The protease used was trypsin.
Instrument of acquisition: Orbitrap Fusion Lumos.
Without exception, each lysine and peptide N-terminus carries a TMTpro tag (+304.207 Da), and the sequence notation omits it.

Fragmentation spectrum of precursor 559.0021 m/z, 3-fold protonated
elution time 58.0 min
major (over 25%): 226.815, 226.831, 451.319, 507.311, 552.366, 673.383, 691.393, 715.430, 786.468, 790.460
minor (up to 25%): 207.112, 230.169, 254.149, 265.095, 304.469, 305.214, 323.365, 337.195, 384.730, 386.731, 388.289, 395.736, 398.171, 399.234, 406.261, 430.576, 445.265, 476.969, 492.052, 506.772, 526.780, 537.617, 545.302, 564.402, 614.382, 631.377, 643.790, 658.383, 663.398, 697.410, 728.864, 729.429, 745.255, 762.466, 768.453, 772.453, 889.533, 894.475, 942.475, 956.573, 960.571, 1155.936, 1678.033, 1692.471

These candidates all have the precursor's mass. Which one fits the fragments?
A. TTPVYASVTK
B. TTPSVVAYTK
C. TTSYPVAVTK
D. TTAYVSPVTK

(B)
For the b and y ions, the match counts are 4 for A, 10 for B, 4 for C and 4 for D.

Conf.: very high, 99%
Peaks accounted for:
y(1) 451.319
y(2) 552.366
y(3) 715.430
y(4) 786.468
b(1) 406.261
b(2) 507.311
b(4) 691.393
b(5) 790.460
b(6) 889.533
b(7) 960.571
y(4)-H2O 768.453
y(4)-H2O++ 384.730
b(4)-H2O 673.383
b(5)-H2O 772.453
a(4) 663.398
a(5) 762.466
intact tag 305.214